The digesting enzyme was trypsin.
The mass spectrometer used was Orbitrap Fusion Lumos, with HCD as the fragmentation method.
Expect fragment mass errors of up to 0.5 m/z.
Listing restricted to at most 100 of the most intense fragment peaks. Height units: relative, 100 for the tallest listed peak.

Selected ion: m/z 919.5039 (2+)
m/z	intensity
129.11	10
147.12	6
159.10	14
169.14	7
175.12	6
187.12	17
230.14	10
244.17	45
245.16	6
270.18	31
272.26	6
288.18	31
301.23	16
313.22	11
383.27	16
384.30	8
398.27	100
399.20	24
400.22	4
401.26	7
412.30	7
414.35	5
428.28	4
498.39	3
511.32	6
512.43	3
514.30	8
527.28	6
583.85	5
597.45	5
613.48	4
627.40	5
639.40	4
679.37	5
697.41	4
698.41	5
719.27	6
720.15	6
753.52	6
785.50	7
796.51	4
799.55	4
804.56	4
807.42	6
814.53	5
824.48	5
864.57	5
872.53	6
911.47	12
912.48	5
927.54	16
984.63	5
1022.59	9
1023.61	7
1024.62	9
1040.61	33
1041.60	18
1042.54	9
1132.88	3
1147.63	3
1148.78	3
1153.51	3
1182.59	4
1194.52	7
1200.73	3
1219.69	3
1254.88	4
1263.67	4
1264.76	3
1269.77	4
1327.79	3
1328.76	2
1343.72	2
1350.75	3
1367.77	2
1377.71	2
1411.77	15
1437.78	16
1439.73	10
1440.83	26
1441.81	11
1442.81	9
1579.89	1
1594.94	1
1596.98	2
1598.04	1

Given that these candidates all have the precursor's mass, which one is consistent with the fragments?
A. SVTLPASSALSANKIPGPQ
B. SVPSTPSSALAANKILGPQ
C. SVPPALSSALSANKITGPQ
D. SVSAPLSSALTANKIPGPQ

Selected: A, SVTLPASSALSANKIPGPQ.

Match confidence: secure
Identified fragments: 147.12 is y1, 244.17 is y2, 301.23 is y3, 398.27 is y4, 511.32 is y5, 639.40 is y6, 753.52 is y7, 824.48 is y8, 911.47 is y9, 1024.62 is y10, 1269.77 is y13, 1437.78 is y15, 187.12 is b2, 288.18 is b3, 401.26 is b4, 498.39 is b5, 814.53 is b9, 927.54 is b10, 1327.79 is b14, 1440.83 is b15, 1594.94 is b17, 129.11 is y1-H2O, 807.42 is y8-NH3, 169.14 is b2-H2O, 270.18 is b3-H2O, 383.27 is b4-H2O, 796.51 is b9-H2O, 159.10 is a2, 399.20 is y4 13C, 912.48 is y9 13C, 1328.76 is b14 13C, 1441.81 is b15 13C